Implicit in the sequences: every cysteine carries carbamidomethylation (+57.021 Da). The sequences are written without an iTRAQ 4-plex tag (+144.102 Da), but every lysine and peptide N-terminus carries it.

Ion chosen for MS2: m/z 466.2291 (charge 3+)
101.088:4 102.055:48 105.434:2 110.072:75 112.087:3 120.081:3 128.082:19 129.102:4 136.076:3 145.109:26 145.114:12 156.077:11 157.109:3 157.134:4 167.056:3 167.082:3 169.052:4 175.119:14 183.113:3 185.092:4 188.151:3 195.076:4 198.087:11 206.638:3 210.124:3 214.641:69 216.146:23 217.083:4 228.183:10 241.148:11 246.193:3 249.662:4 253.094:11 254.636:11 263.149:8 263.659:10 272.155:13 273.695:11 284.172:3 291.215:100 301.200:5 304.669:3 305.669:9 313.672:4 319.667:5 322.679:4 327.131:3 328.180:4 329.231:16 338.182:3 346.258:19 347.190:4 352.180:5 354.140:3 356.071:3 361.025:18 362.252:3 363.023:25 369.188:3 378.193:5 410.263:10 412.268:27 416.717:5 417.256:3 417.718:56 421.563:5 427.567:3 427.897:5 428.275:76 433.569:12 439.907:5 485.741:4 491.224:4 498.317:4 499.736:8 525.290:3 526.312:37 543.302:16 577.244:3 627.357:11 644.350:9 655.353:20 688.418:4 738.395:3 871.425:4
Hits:
1. ALT[+79.9663]NETDHK (99%)
Modified residues: phosphorylation on T3 | Monoisotopic mass: 1395.6639 Da | Precursor error: +1.1 ppm | Matched intensity: 60% | Bond coverage: 6 of 8 | Source protein: Kinesin-like protein KIF13A (Kif13a, Q9EQW7) | Position in protein: 1715-1723 | Taxon: Mus musculus | Order not fixed by the main ion series: T3-E5
Fragment annotation:
| m/z | ion |
|---|---|
| 291.215 | y1 |
| 428.275 | y2 |
| 214.641 | y2++ |
| 543.302 | y3 |
| 272.155 | y3++ |
| 644.350 | y4 |
| 322.679 | y4++ |
| 216.146 | b1 |
| 329.231 | b2 |
| 410.263 | y2-H2O |
| 525.290 | y3-H2O |
| 263.149 | y3-H2O++ |
| 313.672 | y4-H2O++ |
| 378.193 | y5-H2O++ |
| 485.741 | y7-H3PO4++ |
| 412.268 | b3-H3PO4 |
| 526.312 | b4-H3PO4 |
| 655.353 | b5-H3PO4 |
| 871.425 | b7-H3PO4 |
| 188.151 | a1 |
| 433.569 | precursor-H3PO4+++ |
| 217.083 | TD internal |
| 253.094 | DH internal |
| 354.140 | TDH internal |
| 102.055 | E immonium |
| 110.072 | H immonium |
| 145.109 | whole tag |

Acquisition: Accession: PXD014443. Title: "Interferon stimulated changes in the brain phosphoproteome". This sample is of Mus musculus origin. Recorded for this sample: material: primary astrocytes; extract: singly phosphorylated peptides; fraction: 2. Digestion: trypsin. Instrument: Q Exactive.